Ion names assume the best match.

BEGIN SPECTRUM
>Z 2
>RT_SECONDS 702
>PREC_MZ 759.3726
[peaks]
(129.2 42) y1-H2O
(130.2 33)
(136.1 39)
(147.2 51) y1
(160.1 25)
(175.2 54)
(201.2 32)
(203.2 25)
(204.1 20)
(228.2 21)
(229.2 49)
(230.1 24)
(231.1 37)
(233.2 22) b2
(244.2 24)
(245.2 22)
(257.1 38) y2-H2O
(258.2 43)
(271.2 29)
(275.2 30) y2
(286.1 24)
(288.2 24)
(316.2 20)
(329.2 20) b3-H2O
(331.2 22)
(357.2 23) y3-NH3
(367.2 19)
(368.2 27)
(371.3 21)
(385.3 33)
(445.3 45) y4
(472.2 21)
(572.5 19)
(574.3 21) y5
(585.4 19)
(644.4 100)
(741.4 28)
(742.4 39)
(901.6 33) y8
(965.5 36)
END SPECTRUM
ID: MTNNGVNNVEAVQK, probability 90%
Mods: none | Explained intensity: 26% | Bond coverage: 6 of 13 | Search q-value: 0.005 | Protein: Transferrin (Tsf1, Q86PH6) | Cleavage: one end was not made by the enzyme | Order not fixed by the main ion series: M1-T2, N3-V6, N7-V9, A11-V12

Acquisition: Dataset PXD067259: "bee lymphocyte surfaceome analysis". Source species: Apis mellifera. Experimental condition: material: hemocytes; extract: cell-surface tryptic shaving peptides. The protease used was trypsin. Note that the data were acquired on Orbitrap Exploris 240 with HCD fragmentation. MS2 resolution: low (0.5 m/z tolerance).